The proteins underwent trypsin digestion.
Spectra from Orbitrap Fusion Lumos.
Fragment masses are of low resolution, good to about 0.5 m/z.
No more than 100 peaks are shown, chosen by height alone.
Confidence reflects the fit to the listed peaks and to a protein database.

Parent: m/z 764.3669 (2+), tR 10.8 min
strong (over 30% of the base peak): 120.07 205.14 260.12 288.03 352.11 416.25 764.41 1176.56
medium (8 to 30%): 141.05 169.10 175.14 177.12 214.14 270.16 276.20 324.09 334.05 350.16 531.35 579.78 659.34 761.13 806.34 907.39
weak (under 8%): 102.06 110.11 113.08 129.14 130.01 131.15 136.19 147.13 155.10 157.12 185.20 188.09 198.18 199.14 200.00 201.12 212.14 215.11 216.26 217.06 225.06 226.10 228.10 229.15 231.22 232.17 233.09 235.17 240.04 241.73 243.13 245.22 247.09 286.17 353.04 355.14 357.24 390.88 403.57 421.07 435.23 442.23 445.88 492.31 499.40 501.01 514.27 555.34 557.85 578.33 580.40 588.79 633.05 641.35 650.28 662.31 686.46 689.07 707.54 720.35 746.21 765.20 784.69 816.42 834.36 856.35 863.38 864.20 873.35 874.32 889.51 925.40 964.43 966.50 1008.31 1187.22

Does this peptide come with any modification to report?
Yes, it carries oxidation on M1.

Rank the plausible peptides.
{"M[Oxidation]GFPATTFQDIQR": "99%"}

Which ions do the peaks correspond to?
y1-H2O (157.12), y1 (175.14), a2 (177.12), b2 (205.14), y2-NH3 (286.17), a3 (324.09), b3-H2O (334.05), b3 (352.11), b3 iso1 (353.04), y3 (416.25), a5 (492.31), y4-NH3 (514.27), y4 (531.35), y10-H2O++ (579.78), y10++ (588.79), y5-H2O (641.35), y5 (659.34), y6 (806.34), y7-H2O (889.51), y7 (907.39), y10 (1176.56)

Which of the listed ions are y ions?
y1, y3, y4, y5, y6, y7 and y10.

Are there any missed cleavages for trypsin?
None present.

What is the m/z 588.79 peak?
Assignment for m/z 588.79: y10++, i.e. the last 10 residues (PATTFQDIQR), charge 2+.

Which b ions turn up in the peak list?
b2 and b3.